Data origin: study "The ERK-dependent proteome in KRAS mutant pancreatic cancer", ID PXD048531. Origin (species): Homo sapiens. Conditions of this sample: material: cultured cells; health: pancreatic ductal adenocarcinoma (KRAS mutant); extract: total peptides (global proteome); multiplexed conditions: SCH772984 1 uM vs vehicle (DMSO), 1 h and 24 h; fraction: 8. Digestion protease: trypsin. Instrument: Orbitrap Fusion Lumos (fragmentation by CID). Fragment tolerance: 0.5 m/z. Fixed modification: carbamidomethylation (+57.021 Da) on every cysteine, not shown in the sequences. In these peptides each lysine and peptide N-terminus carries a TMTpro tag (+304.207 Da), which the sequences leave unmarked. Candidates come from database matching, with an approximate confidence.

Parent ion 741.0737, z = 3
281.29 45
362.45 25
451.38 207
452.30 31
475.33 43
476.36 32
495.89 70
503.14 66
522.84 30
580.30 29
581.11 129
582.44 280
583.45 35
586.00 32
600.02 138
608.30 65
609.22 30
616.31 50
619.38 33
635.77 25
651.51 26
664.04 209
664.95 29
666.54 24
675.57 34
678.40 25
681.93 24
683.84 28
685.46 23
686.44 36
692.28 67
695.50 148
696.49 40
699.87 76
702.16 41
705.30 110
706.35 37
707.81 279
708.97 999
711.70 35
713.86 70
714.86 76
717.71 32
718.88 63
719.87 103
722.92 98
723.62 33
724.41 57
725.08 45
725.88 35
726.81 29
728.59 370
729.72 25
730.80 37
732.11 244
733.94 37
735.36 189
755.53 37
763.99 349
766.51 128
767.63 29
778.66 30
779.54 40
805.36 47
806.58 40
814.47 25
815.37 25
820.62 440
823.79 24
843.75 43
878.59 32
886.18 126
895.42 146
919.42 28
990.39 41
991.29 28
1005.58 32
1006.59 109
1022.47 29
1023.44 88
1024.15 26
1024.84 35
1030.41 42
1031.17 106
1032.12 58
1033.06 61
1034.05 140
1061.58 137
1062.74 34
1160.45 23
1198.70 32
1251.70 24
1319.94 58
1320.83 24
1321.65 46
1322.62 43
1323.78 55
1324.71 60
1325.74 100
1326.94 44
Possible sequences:
* MQQLNAAHQEALMK (prob. 0.99)
Mods: only the fixed ones; Molecular formula: C83[13C]14H163N23[15N]4O27S2; Theoretical neutral mass: 2220.2004 Da; Error: -0.5 ppm; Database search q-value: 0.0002; Source protein: Kinetochore protein Nuf2 (NUF2, Q9BZD4); Position in protein: 152-165; Observed mass: 2220.199 Da
Matched peaks: {"y1": 451.38, "y1 iso1": 452.30, "y7 2+": 581.11, "y2": 582.44, "y2 iso1": 583.45, "b8 2+": 600.02, "b9 2+": 664.04, "y3-NH3": 678.40, "y3": 695.50, "y3 iso1": 696.49, "y10 2+": 708.97, "b10 2+": 728.59, "p-H2O 3+": 735.36, "b11 2+": 763.99, "y4": 766.51, "y4 iso1": 767.63, "b12 2+": 820.62, "b13 2+": 886.18, "y5": 895.42, "y6-H2O": 1005.58, "y6-NH3": 1006.59, "b7": 1061.58, "b7 iso1": 1062.74, "b8": 1198.70}